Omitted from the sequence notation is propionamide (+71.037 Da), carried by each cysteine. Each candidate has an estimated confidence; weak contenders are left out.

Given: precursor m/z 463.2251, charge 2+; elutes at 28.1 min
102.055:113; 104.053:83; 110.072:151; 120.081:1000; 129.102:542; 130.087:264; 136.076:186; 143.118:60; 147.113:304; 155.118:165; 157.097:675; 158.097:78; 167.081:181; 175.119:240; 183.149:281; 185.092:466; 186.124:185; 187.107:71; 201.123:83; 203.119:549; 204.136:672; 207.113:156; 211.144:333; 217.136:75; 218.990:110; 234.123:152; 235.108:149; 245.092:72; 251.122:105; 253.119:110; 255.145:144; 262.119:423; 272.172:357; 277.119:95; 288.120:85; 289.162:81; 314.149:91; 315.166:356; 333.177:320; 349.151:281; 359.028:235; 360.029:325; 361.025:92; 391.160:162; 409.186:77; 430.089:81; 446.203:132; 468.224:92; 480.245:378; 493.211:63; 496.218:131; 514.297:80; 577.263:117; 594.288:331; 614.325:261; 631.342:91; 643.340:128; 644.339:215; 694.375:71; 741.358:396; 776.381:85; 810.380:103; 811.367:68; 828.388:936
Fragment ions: 147.113 y1 +K; 204.136 y2 +G; 333.177 y3 +E; 480.245 y4 +F; 594.288 y5 +N; 741.358 y6 +F; 828.388 y7 +S; 185.092 b2 +PS; 446.203 b4 +FN; 129.102 y1-H2O; 130.087 y1-NH3; 186.124 y2-H2O; 187.107 y2-NH3; 315.166 y3-H2O; 577.263 y5-NH3; 810.380 y7-H2O; 811.367 y7-NH3; 167.081 b2-H2O; 314.149 b3-H2O; 157.097 a2; 207.113 internal SF-CO; 234.123 internal FN-CO; 235.108 internal SF; 262.119 internal FN; 277.119 internal FE; 349.151 internal SFN; 391.160 internal NFE; 409.186 internal FNF; 496.218 internal SFNF; 102.055 immonium E; 120.081 immonium F
Match: PSFNFEGK (prob. 99%)
Precursor mass error: +1.6 ppm
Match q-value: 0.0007
Neutral mass: 924.436 Da

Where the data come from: For digestion, trypsin was used. Note that the instrument was Q Exactive.